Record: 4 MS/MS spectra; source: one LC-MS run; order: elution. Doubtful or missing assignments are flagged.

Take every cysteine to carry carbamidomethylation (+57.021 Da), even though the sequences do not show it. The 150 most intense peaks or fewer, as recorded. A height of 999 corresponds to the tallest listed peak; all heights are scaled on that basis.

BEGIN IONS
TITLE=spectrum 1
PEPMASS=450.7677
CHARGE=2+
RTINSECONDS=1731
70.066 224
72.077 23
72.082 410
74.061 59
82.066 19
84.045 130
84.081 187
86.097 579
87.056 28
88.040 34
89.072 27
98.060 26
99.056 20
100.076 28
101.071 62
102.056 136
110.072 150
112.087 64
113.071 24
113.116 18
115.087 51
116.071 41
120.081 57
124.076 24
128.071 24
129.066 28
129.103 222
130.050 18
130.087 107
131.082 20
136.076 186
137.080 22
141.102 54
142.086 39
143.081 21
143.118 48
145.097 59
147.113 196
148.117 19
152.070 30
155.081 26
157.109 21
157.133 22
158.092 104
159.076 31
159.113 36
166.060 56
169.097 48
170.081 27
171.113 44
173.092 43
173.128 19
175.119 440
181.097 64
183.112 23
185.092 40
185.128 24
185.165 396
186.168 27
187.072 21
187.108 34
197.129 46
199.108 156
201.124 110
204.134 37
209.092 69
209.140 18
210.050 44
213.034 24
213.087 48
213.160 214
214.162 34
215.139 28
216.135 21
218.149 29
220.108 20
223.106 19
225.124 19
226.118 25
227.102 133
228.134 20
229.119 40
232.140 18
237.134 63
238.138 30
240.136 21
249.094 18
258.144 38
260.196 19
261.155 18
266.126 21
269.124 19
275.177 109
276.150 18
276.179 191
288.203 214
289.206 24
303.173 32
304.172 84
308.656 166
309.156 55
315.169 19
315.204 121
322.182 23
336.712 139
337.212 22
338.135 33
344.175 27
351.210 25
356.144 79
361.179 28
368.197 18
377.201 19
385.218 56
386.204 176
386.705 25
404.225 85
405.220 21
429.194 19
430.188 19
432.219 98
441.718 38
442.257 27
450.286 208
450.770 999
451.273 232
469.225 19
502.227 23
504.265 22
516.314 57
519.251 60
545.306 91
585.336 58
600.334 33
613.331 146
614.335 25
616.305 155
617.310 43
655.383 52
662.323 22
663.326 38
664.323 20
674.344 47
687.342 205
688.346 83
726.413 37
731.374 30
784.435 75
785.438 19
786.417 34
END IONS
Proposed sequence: unknown

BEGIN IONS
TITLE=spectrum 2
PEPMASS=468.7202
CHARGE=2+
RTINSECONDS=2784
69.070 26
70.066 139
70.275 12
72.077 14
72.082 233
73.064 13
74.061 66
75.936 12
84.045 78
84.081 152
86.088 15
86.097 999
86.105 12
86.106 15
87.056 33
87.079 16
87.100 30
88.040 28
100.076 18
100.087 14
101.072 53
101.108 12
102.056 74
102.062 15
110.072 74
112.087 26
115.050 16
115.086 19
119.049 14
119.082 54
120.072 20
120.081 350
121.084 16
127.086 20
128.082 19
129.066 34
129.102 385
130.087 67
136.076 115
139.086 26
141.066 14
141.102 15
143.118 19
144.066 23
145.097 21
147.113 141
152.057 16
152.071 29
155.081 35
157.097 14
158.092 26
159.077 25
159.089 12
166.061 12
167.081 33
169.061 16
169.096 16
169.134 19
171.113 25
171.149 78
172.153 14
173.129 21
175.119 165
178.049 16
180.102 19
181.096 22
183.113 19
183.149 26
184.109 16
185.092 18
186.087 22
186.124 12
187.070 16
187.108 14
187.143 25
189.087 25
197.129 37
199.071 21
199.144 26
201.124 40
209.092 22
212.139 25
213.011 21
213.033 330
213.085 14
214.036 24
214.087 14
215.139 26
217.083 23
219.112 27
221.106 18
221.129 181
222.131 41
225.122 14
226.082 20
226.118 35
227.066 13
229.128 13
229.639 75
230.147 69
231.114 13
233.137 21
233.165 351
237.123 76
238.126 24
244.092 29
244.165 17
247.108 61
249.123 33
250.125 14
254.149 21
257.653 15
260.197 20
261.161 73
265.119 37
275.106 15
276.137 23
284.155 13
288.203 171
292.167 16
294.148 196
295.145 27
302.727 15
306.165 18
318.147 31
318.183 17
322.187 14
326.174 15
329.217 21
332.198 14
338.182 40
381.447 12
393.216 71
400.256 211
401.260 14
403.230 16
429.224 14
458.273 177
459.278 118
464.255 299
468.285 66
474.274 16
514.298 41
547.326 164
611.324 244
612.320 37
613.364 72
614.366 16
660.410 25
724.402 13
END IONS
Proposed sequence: unidentified

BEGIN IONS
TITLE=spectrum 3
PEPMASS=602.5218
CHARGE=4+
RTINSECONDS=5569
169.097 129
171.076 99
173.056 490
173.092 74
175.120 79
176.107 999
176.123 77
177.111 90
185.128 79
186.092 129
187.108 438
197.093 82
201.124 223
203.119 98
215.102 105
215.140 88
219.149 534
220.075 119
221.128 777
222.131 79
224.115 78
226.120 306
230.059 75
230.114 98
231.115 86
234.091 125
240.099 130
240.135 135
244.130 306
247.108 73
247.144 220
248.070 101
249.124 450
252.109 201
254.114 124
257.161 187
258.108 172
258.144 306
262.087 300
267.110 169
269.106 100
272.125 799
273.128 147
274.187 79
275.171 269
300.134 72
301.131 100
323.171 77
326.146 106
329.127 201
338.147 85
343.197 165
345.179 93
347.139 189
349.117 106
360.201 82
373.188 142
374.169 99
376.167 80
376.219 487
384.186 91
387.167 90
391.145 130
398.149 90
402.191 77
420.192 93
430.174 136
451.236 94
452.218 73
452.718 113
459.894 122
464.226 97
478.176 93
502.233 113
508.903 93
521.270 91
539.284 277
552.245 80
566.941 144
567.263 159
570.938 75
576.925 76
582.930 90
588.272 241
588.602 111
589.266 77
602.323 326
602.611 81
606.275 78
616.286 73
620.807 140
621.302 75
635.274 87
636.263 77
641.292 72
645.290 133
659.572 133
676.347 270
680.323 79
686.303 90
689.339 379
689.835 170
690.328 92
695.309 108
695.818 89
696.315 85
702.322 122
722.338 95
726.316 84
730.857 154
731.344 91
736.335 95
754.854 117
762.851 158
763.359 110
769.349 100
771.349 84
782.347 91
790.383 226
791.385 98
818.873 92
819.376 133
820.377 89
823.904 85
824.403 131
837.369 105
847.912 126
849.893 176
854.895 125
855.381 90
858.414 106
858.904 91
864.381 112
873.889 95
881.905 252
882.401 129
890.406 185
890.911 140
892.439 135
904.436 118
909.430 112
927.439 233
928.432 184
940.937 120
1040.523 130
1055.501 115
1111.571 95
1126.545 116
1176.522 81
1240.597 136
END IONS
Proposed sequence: not identified

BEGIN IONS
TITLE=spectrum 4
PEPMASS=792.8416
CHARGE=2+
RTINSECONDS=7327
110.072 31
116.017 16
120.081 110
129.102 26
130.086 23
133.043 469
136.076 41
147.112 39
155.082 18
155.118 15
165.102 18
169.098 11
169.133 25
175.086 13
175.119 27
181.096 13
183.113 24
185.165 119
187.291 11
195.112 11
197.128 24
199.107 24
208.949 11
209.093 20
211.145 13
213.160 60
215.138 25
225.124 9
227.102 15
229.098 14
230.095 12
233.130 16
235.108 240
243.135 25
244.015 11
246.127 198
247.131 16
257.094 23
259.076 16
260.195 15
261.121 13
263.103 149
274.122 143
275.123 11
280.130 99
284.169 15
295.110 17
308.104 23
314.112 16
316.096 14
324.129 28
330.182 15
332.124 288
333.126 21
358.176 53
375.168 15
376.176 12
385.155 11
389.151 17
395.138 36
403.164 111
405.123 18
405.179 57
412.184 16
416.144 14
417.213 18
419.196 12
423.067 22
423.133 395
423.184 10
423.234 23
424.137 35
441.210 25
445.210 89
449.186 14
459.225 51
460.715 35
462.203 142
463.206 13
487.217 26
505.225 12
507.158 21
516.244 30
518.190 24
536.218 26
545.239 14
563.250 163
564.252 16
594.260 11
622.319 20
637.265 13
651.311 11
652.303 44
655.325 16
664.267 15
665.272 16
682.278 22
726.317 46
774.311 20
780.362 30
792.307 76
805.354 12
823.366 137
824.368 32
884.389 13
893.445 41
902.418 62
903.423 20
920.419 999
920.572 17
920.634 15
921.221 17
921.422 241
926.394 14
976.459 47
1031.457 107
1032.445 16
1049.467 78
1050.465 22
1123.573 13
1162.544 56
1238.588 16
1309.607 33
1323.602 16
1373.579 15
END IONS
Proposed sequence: no confident match

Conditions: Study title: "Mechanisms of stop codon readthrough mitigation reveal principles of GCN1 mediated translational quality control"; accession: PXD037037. Organisms in this study: Caenorhabditis elegans and Homo sapiens. Digestion: trypsin. Instrument: Q Exactive HF (fragmentation by HCD).